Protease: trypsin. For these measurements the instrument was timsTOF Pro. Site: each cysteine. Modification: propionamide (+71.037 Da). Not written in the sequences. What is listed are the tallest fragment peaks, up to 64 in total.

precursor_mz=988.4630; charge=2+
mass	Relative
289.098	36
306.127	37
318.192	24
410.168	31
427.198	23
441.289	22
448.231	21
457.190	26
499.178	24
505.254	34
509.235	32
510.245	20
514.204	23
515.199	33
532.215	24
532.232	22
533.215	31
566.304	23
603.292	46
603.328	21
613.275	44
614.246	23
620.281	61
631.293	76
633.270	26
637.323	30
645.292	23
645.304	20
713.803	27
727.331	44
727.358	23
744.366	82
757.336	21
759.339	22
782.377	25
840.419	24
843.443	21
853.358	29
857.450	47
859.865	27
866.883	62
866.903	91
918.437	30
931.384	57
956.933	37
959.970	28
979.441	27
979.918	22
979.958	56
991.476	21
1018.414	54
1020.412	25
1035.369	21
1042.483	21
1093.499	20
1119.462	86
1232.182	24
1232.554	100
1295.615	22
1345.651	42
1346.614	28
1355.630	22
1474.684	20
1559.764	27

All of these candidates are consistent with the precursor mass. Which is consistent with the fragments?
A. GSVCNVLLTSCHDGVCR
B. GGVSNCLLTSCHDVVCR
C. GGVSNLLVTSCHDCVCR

Result: A, GSVCNVLLTSCHDGVCR.

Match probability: 99%
Ion assignments:
448.231: y3
505.254: y4
620.281: y5
757.336: y6
931.384: y7
1018.414: y8
1119.462: y9
1232.554: y10
866.903: y14++
532.215: b5
631.293: b6
744.366: b7
857.450: b8
514.204: b5-H2O
613.275: b6-H2O
727.331: b7-NH3
840.419: b8-NH3
603.292: a6
979.441: p-H2O++
979.958: p-NH3++
289.098: int CN